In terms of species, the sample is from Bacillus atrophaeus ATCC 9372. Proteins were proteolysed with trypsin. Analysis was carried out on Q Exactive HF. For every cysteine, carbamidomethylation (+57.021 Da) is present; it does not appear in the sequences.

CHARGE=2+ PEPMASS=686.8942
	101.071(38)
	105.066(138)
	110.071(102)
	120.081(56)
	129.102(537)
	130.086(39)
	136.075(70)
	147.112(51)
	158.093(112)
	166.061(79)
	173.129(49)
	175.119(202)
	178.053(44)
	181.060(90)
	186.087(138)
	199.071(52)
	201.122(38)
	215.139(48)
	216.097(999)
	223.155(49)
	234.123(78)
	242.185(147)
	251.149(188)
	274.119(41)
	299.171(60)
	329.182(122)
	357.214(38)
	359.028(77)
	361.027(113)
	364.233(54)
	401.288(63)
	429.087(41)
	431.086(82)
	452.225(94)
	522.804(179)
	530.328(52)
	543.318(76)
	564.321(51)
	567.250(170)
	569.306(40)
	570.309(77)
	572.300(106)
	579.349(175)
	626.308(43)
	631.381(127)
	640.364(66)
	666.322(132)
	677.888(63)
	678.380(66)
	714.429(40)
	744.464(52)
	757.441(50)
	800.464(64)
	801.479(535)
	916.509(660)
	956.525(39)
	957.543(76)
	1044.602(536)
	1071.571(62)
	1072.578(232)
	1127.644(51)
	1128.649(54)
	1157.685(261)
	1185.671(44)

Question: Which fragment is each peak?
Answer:
| m/z | ion |
|---|---|
| 101.071 | imm. Q |
| 158.093 | y1-NH3 |
| 175.119 | y1 |
| 199.071 | b2-NH3 |
| 215.139 | internal-LT |
| 216.097 | b2 |
| 242.185 | internal-IK |
| 329.182 | b3 |
| 357.214 | internal-IKD |
| 401.288 | y3 |
| 522.804 | y9 2+ |
| 530.328 | y4 |
| 572.300 | b5 |
| 579.349 | y10 2+ |
| 631.381 | y5 |
| 677.888 | precursor-H2O 2+ |
| 678.380 | precursor-NH3 2+ |
| 744.464 | y6 |
| 801.479 | y7 |
| 916.509 | y8 |
| 1044.602 | y9 |
| 1157.685 | y10 |

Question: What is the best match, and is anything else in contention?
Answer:
* SQIKDGLTEILR 99%

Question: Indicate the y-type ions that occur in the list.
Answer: y1, y3, y4, y5, y6, y7, y8, y9 and y10.